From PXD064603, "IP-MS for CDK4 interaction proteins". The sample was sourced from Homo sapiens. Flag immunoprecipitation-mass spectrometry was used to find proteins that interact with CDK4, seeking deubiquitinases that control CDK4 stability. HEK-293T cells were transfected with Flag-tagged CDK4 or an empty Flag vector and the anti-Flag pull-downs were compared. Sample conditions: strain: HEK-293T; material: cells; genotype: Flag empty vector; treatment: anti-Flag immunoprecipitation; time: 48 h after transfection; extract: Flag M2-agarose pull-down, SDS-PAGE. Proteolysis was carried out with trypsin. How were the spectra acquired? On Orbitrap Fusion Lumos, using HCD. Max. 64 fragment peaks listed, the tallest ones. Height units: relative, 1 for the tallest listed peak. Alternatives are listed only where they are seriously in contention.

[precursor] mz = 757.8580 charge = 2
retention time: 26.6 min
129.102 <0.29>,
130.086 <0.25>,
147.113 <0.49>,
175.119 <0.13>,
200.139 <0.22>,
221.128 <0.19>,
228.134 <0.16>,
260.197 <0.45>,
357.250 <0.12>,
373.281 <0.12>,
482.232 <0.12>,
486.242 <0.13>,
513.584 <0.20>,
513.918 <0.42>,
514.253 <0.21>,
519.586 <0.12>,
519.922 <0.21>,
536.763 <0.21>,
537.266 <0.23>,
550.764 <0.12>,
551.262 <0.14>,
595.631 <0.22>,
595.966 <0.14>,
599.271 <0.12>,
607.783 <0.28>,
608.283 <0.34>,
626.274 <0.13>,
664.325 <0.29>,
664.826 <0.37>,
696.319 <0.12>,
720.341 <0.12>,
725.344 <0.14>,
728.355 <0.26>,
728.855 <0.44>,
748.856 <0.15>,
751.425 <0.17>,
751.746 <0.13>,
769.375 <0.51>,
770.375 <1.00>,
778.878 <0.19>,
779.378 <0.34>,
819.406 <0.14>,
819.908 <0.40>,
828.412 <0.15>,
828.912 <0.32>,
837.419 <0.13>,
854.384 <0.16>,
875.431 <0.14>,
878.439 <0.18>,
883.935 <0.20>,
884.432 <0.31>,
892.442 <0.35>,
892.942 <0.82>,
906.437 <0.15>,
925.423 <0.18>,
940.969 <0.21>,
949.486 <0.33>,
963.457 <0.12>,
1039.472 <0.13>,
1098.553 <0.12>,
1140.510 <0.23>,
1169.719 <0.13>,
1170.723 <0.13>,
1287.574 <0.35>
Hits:
- QVFTNAEVYNC(pam)R (low, 40%)
Measured neutral mass: 1513.701 Da
Peaks accounted for: 175.12: y1 +R; 626.27: y4 +YNC(pam); 725.34: y5 +V; 854.38: y6 +E; 925.42: y7 +A; 1039.47: y8 +N; 1140.51: y9 +T; 1287.57: y10 +F; 228.13: b2 +QV; 200.14: a2; 748.86: parent-H2O++